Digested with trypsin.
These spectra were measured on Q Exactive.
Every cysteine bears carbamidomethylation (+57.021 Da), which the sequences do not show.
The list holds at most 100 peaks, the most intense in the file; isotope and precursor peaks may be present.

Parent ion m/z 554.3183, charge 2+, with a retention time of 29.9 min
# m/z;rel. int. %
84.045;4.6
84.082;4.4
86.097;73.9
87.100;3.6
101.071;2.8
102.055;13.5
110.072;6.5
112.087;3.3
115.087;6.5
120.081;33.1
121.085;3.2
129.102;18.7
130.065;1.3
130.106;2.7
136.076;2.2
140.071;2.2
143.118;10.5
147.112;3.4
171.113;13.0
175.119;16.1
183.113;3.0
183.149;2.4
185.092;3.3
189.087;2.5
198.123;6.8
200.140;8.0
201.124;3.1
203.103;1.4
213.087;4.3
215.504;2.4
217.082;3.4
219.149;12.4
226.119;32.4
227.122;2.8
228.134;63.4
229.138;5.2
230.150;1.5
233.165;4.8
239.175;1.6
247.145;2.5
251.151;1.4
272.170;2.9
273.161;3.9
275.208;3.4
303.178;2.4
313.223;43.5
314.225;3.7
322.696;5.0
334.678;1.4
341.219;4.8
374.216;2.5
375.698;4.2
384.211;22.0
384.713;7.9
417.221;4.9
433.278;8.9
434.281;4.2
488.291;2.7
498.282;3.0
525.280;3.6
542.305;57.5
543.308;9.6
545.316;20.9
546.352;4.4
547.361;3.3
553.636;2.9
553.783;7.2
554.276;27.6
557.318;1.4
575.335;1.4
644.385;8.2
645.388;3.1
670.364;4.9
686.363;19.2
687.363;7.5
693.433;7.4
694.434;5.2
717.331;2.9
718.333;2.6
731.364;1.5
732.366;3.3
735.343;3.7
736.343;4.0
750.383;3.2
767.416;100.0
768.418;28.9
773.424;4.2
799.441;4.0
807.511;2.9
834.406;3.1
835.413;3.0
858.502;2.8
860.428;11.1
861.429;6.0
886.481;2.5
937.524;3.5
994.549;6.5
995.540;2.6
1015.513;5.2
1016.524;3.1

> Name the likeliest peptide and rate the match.
IGGLPQPAAQR
Confidence: 99%

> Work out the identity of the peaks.
84.045 imm. Q-NH3 | 86.097 imm. L/I | 87.100 imm. L/I isotope | 101.071 imm. Q | 112.087 imm. R-NH3 | 143.118 a2 | 171.113 b2 | 175.119 y1 | 198.123 PQ-CO internal | 200.140 a3 | 226.119 PQ internal | 227.122 PQ internal isotope | 228.134 b3 | 229.138 b3 isotope | 303.178 y2 | 313.223 a4 | 314.225 a4 isotope | 341.219 b4 | 374.216 y3 | 375.698 y7-NH3++ | 384.211 y7++ | 384.713 y7++ isotope | 525.280 y5-NH3 | 542.305 y5 | 543.308 y5 isotope | 545.316 parent-H2O++ | 670.364 y6 | 750.383 y7-NH3 | 767.416 y7 | 768.418 y7 isotope | 937.524 y9 | 994.549 y10

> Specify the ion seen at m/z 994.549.
m/z 994.549 = y10; the last 10 residues (GGLPQPAAQR), charge 1+.

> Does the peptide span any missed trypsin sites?
Zero missed sites.

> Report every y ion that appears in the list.
y1, y2, y3, y5, y6, y7, y9 and y10.